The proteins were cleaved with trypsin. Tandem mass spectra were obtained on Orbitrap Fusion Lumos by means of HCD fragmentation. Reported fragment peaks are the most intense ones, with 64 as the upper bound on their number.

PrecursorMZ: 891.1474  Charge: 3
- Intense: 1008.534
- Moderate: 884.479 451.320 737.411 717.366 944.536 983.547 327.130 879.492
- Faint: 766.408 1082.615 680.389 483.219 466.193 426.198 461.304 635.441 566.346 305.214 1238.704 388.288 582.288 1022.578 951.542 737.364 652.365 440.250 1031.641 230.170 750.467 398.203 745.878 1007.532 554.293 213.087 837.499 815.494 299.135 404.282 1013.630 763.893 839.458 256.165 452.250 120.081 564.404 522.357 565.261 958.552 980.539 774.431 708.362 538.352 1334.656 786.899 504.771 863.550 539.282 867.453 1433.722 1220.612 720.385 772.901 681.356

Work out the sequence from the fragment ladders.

The neutral mass is 2670.420 Da for the 3+ precursor at m/z 891.1474.

y series, C-terminal end first, starting from the mass of water plus a proton (19.018):
y1 451.320: +432.302 = K(+304.21)
y2 566.346: +115.026 = D
y3 680.389: +114.043 = N
y4 737.411: +57.022 = G
y5 884.479: +147.068 = F
y6 983.547: +99.068 = V
y7 1082.615: +99.068 = V
y(n) 1238.704: +156.089 = a gap that fits R, or G + V (order open)
End of the y ladder to MH+: 1432.72 = residues not identified by this step

Start at 1.007 (a proton) and follow the b series from the N-terminus:
b1 452.250: +451.243 = M(+15.99) with the terminal +304.21
b2 539.282: +87.032 = S
b3 652.365: +113.083 = L/I
b4 766.408: +114.043 = N
b5 879.492: +113.084 = L/I
b6 1008.534: +129.042 = E
b8 1220.612: +212.078 = a gap that fits D + P (order open)
b9 1334.656: +114.044 = N
b10 1433.722: +99.066 = V

Combined: (+304.21)-M(+15.99)SLNLE[gap 212.078]NV[gap 156.089]VVFGNDK(+304.21). These steps give only the mass of each gap. I and L are not distinguished.

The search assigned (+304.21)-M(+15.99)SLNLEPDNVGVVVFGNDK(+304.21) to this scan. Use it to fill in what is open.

Gap 212.078 -> PD (212.080)
Gap 156.089 -> GV (156.090)
Total: 2670.418 Da calculated, 2670.420 Da from the precursor.

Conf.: almost certain, 99%
Fragment ions:
* 120.081 = imm F
* 213.087 = int PD
* 256.165 = int VGV
* 305.214 = tag ion
* 327.130 = int PDN
* 426.198 = int PDNV
* 451.320 = y1+
* 452.250 = b1+
* 483.219 = int PDNVG
* 539.282 = b2+
* 566.346 = y2+
* 582.288 = int PDNVGV
* 652.365 = b3+
* 680.389 = y3+
* 720.385 = y4-NH3+
* 737.411 = y4+
* 766.408 = b4+
* 815.494 = b5-CH4SO+
* 867.453 = y5-NH3+
* 879.492 = b5+
* 884.479 = y5+
* 944.536 = b6-CH4SO+
* 980.539 = a6+
* 983.547 = y6+
* 1008.534 = b6+
* 1082.615 = y7+
* 1220.612 = b8+
* 1238.704 = y9+
* 1334.656 = b9+
* 1433.722 = b10+